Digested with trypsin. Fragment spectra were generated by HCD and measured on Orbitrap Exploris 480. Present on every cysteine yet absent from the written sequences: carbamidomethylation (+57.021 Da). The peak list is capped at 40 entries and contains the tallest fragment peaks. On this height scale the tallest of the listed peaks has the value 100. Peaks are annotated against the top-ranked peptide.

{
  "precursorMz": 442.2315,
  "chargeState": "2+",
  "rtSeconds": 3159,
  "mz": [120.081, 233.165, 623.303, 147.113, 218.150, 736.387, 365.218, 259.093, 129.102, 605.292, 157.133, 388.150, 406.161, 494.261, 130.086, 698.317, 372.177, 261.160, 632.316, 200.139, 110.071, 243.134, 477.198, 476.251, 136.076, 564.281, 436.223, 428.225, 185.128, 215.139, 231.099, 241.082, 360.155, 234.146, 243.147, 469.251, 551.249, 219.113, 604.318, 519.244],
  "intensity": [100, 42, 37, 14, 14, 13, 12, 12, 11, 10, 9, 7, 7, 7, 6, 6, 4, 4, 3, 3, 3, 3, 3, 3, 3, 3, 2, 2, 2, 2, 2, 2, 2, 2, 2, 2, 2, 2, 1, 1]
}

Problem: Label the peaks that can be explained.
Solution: y1+ (147.113) | y2+ (218.150) | y3+ (365.218) | y4+ (494.261) | y5+ (623.303) | y6+ (736.387) | b2+ (261.160) | b4+ (519.244) | y1-H2O+ (129.102) | y1-NH3+ (130.086) | y2-H2O+ (200.139) | y4-H2O+ (476.251) | y5-H2O+ (605.292) | b2-H2O+ (243.147) | a2+ (233.165) | internal IE-CO (215.139) | internal FA (219.113) | internal EE-CO (231.099) | internal EE-H2O (241.082) | internal IE (243.134) | internal EE (259.093) | internal IEE (372.177) | internal EEF-H2O (388.150) | internal EEF (406.161) | internal EEFA (477.198) | imm(F) (120.081)

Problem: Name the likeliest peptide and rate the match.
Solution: FIEEFAK
Confidence: near certain
Lower-ranked matches: none close

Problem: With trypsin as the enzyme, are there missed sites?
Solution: It has none.

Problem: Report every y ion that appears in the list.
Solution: y1, y2, y3, y4, y5 and y6.

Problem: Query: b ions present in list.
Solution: b2 and b4.